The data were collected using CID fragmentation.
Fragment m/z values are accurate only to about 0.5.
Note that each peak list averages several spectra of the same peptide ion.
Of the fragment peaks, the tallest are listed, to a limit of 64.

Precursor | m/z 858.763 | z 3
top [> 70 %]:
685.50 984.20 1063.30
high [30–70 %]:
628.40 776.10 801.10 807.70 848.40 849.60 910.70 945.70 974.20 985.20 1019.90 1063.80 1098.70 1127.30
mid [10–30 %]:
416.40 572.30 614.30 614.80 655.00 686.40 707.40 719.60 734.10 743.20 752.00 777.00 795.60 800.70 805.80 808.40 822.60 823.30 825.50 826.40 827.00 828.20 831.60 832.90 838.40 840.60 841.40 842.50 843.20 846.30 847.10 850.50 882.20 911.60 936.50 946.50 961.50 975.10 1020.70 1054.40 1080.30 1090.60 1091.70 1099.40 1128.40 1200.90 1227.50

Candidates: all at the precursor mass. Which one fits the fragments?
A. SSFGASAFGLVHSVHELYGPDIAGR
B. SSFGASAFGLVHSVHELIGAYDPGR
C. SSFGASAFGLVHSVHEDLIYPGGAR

Option A.

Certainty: 99%
Peak identities:
ion	m/z
y4	416.40
y6	628.40
y7	685.50
y7 M+1	686.40
y13++	707.40
b15-H2O++	734.10
b15++	743.20
y14++	776.10
y23+++ or b24+++	801.10
b16++	807.70
y15++	825.50
y8	848.40
y8 M+1	849.60
y16++	882.20
y17++	910.70
b18++	945.70
y9	961.50
b19++	974.20
y18++	984.20
y19++	1019.90
y20++	1063.30
b21++	1080.30
y10	1090.60
y10 M+1	1091.70
y21++	1098.70
y22++	1127.30
y23++ or b24++	1200.90
y11	1227.50